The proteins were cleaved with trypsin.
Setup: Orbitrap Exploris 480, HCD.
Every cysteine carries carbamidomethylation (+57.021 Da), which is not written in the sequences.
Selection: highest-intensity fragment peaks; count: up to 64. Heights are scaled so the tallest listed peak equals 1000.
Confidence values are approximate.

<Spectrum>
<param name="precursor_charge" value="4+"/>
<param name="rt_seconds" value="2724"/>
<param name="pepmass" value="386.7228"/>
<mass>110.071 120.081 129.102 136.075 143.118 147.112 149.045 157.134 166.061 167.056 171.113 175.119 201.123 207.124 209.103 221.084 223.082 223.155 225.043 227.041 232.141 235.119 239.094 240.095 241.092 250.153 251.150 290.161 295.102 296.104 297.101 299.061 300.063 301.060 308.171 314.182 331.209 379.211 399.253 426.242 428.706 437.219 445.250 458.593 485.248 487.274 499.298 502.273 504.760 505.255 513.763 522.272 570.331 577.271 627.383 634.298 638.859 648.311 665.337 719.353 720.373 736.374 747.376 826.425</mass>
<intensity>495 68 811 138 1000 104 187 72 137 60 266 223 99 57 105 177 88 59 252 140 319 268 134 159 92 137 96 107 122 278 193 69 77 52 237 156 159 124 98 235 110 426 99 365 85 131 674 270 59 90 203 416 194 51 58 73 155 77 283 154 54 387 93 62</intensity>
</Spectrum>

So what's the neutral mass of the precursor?
1542.862 Da, the result of (m/z minus 1.00728) times 4.

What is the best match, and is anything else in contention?
AVPHINDGLKPVQR (confidence 99%)

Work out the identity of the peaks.
110.07: immonium H
143.12: a2
171.11: b2
175.12: y1
250.15: y4++
399.25: y7++
426.24: y11+++
458.59: y12+++
499.30: y4
570.33: y10++
577.27: internal PHIND
634.30: internal PHINDG
638.86: y11++
747.38: b7
Looks chimeric with: LGIHAYGNVGR (3+), giving y2 232.14, y3 331.21, y4 445.25, y5 502.27, y6 665.34, y7 736.37, b8 826.43